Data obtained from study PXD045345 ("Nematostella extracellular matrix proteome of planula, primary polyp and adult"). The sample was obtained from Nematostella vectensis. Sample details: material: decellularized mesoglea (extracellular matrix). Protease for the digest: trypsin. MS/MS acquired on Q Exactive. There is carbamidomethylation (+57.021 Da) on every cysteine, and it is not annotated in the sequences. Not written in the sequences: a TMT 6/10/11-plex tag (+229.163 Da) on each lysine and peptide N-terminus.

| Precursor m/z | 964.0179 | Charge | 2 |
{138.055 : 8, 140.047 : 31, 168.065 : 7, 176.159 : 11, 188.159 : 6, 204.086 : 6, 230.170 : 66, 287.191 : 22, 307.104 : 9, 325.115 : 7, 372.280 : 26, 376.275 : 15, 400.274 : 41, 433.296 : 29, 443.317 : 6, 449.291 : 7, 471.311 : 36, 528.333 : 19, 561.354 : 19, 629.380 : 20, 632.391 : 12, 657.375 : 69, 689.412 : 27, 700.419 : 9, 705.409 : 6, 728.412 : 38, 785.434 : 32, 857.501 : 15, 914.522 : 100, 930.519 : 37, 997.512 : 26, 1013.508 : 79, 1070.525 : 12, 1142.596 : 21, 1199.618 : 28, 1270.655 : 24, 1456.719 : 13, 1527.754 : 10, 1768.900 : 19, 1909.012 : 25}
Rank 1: GIAGEAGP(ox)DGPAGAQGK - favoured, 70%
Annotated peaks:
376.275	y(1) +K
433.296	y(2) +G
561.354	y(3) +Q
632.391	y(4) +A
689.412	y(5) +G
857.501	y(7) +PA
914.522	y(8) +G
1142.596	y(10) +P(ox)D
1199.618	y(11) +G
1270.655	y(12) +A
1456.719	y(14) +GE
1527.754	y(15) +A
287.191	b(1) +G
400.274	b(2) +I
471.311	b(3) +A
528.333	b(4) +G
657.375	b(5) +E
728.412	b(6) +A
785.434	b(7) +G
1013.508	b(9) +P(ox)D
1070.525	b(10) +G
372.280	a(2)
443.317	a(3)
629.380	a(5)
700.419	a(6)
230.170	whole tag